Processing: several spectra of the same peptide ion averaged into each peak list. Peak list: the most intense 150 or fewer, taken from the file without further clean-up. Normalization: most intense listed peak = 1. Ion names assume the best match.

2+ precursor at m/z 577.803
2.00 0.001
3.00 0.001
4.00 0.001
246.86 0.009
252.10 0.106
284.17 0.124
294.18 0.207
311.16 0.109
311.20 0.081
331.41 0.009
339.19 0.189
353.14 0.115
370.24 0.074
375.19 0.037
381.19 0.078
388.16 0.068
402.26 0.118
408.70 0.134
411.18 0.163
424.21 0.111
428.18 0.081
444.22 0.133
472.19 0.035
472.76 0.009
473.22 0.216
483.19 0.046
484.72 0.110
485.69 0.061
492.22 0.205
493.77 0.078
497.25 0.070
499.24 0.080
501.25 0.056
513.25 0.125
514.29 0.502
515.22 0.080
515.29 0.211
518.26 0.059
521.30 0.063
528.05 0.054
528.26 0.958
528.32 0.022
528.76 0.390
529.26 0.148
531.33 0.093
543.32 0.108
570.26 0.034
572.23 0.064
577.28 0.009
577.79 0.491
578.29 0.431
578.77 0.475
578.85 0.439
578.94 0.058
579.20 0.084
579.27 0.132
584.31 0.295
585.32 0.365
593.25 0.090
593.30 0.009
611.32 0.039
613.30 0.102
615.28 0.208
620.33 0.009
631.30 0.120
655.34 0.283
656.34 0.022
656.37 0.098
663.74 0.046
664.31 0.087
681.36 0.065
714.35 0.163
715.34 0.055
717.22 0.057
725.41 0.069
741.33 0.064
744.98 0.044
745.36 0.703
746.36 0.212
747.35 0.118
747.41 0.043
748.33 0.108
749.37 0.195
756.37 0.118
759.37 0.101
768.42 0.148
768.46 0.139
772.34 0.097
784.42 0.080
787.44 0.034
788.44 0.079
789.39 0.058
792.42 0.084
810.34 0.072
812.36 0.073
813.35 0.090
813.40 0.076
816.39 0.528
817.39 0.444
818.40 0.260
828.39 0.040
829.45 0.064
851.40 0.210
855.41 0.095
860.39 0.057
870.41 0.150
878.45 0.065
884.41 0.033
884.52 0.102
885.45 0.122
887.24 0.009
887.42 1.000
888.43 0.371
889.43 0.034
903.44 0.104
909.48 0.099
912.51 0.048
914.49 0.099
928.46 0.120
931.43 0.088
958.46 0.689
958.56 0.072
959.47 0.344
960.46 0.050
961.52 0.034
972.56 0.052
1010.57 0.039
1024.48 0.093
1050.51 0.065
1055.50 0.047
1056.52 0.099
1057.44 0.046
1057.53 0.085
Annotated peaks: 514.29 is y4, 585.32 is y5, 745.36 is y6, 816.39 is y7, 408.70 is y7 2+, 887.42 is y8, 444.22 is y8 2+, 958.46 is y9, 1055.50 is y10, 528.26 is y10 2+, 570.26 is b6, 870.41 is y8-NH3, 577.79 is precursor 2+, 311.16 is internal-PAAA, 515.29 is y4 isotope, 528.76 is y10 2+ isotope, 529.26 is y10 2+ 2nd isotope, 578.29 is precursor 2+ isotope, 746.36 is y6 isotope, 817.39 is y7 isotope, 818.40 is y7 2nd isotope, 888.43 is y8 isotope, 889.43 is y8 2nd isotope, 959.47 is y9 isotope, 960.46 is y9 2nd isotope
Ranked matches:
1) VPAAAC[Carbamidomethyl]APLER | 0.99
Modifications: carbamidomethylation on C6; Explained intensity: 47%

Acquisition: The analysed material came from Zea mays. Fragmentation by CID.